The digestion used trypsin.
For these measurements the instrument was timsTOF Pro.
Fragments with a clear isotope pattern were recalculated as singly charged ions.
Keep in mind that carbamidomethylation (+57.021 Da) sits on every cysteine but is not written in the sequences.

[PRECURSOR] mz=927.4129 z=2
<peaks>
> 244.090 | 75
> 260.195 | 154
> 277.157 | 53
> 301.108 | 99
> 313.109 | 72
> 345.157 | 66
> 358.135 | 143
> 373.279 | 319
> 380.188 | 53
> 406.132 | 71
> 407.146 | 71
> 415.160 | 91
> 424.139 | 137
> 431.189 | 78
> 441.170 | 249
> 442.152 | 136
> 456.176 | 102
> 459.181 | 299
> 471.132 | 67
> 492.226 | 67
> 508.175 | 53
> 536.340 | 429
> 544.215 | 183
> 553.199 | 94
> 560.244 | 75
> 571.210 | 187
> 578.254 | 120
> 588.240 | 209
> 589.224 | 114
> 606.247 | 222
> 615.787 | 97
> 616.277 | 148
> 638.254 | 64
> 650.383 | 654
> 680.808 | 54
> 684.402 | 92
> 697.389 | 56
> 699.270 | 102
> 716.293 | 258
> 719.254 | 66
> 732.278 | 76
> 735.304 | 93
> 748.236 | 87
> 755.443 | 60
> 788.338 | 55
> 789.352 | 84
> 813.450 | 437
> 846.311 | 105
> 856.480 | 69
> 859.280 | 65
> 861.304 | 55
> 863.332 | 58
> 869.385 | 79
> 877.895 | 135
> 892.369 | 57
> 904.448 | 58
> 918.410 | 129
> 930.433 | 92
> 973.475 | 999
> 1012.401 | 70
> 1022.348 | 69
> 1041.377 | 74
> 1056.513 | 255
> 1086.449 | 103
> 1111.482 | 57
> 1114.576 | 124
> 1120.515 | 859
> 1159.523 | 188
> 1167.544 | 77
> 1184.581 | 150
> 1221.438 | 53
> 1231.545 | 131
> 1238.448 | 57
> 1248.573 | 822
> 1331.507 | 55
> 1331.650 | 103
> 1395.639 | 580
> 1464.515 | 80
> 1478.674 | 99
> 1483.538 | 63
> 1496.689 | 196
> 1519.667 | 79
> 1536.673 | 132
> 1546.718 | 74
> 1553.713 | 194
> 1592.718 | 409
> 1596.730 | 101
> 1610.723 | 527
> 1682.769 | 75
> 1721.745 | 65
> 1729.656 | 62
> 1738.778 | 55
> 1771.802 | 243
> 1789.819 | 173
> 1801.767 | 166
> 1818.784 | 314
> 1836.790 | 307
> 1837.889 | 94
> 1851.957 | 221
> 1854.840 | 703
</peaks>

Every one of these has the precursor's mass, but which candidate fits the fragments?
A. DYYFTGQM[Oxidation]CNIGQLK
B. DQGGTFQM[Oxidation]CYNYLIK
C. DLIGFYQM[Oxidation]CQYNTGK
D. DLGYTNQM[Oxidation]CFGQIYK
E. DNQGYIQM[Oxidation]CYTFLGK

(B)
The b and y ion matches total 3 for A, 18 for B, 1 for C, 1 for D and 4 for E.

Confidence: firm, 99%
Matched peaks: y2 = 260.195; y3 = 373.279; y4 = 536.340; y5 = 650.383; y6 = 813.450; y7 = 973.475; y8 = 1120.515; y9 = 1248.573; y10 = 1395.639; y11 = 1496.689; y12 = 1553.713; y13 = 1610.723; y14 = 1738.778; b2 = 244.090; b3 = 301.108; b4 = 358.135; b5 = 459.181; b6 = 606.247; b9 = 1041.377; y8-64 = 1056.513; y9-17 = 1231.545; y9-17^2+ = 616.277; y11-18 = 1478.674; y12-17 = 1536.673; y13-64 = 1546.718; y13-18 = 1592.718; y14-17 = 1721.745; b5-18 = 441.170; b5-17 = 442.152; b6-18 = 588.240; b6-17 = 589.224; b7-18 = 716.293; b8-18 = 863.332; b12-17 = 1464.515; a5 = 431.189; a6 = 578.254; prec-18^2+ = 918.410; int. M[Oxidation]CY = 471.132